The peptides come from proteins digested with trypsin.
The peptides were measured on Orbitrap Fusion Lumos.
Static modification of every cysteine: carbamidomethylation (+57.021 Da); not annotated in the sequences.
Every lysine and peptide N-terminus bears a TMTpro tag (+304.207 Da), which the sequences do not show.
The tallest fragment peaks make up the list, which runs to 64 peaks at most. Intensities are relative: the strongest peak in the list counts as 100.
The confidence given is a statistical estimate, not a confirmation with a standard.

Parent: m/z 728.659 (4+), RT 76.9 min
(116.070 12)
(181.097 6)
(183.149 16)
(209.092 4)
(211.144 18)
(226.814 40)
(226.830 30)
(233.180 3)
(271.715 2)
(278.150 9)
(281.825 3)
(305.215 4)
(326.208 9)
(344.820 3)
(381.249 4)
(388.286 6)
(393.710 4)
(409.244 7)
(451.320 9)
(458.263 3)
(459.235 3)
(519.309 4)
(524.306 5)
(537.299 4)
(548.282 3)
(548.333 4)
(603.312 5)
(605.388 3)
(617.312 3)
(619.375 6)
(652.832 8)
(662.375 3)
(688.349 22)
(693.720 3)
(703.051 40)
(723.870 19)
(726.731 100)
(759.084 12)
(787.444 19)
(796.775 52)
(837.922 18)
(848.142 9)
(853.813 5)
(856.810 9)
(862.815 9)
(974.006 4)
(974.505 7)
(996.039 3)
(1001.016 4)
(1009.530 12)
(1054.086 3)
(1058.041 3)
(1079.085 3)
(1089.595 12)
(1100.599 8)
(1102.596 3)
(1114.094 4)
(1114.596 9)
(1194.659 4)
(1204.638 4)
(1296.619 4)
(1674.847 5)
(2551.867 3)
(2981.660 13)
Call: VDRPTAECAAALDKAPLPTPLP
Conf.: firm
Other contenders: none
Mods: only the fixed ones
Elemental formula: C117[13C]14H217N29[15N]4O38S
Matched intensity: 57%
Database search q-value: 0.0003
Interpreted peaks: 116.070 y_1, 211.144 y_2-H2O, 305.215 tag ion, 326.208 y_3, 409.244 y_4-H2O, 519.309 b_2, 524.306 y_5, 537.299 b_7^2+, 548.333 int(DK), 617.312 b_8^2+, 619.375 y_6-H2O, 652.832 b_9^2+, 688.349 b_10^2+, 703.051 b_14^3+, 723.870 b_11^2+, 726.731 b_15^3+, 759.084 b_16^3+, 796.775 b_17^3+, 837.922 b_13^2+, 862.815 b_19^3+, 1054.086 b_14^2+, 1089.595 b_15^2+, 1194.659 b_17^2+, 1674.847 b_13